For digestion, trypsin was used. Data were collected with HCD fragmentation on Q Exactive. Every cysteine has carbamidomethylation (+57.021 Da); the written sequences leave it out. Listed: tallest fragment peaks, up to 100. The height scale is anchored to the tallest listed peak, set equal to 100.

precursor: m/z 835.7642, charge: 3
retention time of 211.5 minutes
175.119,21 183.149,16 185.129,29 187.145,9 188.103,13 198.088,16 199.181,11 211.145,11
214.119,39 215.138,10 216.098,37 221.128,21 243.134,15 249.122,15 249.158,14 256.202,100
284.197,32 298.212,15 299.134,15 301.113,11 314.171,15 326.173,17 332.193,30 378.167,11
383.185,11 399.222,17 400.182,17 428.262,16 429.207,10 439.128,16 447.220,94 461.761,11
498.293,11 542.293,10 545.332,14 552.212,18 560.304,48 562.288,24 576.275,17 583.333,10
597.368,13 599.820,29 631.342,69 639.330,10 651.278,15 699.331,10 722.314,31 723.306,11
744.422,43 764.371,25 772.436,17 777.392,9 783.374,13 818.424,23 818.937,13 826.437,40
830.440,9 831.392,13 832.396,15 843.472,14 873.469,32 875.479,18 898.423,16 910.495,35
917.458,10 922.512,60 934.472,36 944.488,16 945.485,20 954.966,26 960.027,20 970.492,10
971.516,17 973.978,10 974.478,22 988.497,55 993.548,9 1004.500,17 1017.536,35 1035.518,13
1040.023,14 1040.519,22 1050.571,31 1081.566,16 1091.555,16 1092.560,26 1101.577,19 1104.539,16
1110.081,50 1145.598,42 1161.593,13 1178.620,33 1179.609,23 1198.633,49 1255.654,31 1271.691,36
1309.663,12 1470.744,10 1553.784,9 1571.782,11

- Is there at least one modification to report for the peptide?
  No, none.

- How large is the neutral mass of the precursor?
  2504.271 Da = 3 × (m/z − 1.00728).

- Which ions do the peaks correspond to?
  175.119 → y(1) +R
583.333 → y(5)
922.512 → y(8) +PEL
461.761 → y(8)^2
993.548 → y(9) +A
1050.571 → y(10) +G
1178.620 → y(11) +Q
1309.663 → y(12) +M
898.423 → y(17)^2
954.966 → y(18)^2 +I
1004.500 → y(19)^2 +V
1040.023 → y(20)^2 +A
1104.539 → y(21)^2 +E
185.129 → b(2) +AL
298.212 → b(3) +L
498.293 → b(5) +EA
1161.593 → y(11)-NH3
832.396 → y(16)-H2O^2
1040.519 → y(20)^2+i

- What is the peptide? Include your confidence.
  * ALLEAVINDADAMQGAPELSIAHR - near certain

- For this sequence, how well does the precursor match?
  The theoretical m/z is 835.7637, which gives an error of +0.6 ppm.